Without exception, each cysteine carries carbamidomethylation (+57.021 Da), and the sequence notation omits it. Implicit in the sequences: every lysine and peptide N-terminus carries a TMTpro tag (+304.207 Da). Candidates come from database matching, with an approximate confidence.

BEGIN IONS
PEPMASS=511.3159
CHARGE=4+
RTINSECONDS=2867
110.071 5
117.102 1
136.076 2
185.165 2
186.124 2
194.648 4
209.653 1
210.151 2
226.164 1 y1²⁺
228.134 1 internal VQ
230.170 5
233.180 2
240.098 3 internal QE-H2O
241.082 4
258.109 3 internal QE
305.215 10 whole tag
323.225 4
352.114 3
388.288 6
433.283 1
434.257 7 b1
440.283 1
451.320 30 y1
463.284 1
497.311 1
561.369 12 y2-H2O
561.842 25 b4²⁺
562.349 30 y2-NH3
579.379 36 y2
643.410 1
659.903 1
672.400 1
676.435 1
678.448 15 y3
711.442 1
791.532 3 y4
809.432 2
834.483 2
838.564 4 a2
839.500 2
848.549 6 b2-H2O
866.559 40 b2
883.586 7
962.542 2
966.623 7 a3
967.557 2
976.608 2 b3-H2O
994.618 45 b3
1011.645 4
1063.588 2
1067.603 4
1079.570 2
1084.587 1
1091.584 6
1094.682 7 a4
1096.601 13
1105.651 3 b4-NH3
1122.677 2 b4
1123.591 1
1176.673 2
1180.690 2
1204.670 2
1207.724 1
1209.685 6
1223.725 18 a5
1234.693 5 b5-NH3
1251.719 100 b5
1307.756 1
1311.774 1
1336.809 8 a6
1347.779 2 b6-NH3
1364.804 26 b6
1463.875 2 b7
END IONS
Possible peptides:
1. EKQQELVQK, high, 99%
Modifications: only the fixed ones
Elemental formula: C72[13C]21H159N17[15N]6O26
Monoisotopic mass: 2041.2353 Da
Precursor error: -0.4 ppm
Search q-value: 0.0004
Protein: SET binding factor 1 (Sbf1, M0RAP5)
Taxon: Rattus norvegicus
Observed mass: 2041.234 Da
Stretches of unproven order: none

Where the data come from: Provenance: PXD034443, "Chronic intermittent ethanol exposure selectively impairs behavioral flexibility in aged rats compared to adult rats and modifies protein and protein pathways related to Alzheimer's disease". Species sampled: Rattus norvegicus. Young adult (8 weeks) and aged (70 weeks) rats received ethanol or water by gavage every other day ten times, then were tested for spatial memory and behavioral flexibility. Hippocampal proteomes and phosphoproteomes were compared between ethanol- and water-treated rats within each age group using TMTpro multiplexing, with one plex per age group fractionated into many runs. Recorded for this sample: material: hippocampus; time: young adult (8 weeks old at start); tmt mix: ethanol gavage and water gavage rats; fraction: 4. Protein cleavage by trypsin. Instrument | Q Exactive HF.